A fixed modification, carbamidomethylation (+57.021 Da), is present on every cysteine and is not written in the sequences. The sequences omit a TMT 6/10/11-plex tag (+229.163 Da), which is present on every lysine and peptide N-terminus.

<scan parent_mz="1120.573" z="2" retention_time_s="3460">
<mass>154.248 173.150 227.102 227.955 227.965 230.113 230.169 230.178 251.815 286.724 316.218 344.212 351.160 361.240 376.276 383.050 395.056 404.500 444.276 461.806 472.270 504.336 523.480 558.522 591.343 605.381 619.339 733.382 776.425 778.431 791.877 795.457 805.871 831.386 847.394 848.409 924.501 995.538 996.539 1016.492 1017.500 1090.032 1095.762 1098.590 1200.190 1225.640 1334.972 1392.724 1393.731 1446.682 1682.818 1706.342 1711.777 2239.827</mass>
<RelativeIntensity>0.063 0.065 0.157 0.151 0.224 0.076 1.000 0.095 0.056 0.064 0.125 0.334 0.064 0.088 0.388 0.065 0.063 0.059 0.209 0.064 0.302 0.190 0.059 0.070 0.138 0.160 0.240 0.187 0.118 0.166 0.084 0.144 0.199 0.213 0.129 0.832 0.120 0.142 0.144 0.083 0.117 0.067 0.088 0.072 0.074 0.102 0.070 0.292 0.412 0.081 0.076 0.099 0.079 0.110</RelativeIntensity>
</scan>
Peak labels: y1 (376.276), y2 (504.336), y3 (605.381), y4 (795.457), y5 (924.501), y6 (995.538), y10 (1392.724), b1 (344.212), b2 (472.270), b3 (619.339), b4 (733.382), b5 (848.409), b7 (1016.492), y4-NH3 (778.431), b5-NH3 (831.386), a1 (316.218), a2 (444.276), a3 (591.343), internal TQ (230.113), cleaved tag (230.169), y6 M+1 (996.539), y10 M+1 (1393.731)
Rank 1: NQFNDPATQAEW[Trp->Kynurenin]TQK, probability 90%
Calculated mass: 2239.1275 Da
Intensity explained: 66%
Backbone bonds with an ion: 12 of 14
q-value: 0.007
Observed mass: 2239.131 Da
Order taken from the database: P6-A7, T8-Q9

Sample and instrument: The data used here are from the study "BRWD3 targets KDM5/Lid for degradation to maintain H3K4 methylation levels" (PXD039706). Source species: Drosophila melanogaster. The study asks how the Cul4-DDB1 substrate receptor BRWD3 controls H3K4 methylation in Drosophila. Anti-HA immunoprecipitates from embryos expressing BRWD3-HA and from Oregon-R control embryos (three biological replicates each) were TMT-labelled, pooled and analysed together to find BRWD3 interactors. The peptides come from proteins digested with trypsin. MS/MS on Orbitrap Fusion, fragmentation by HCD.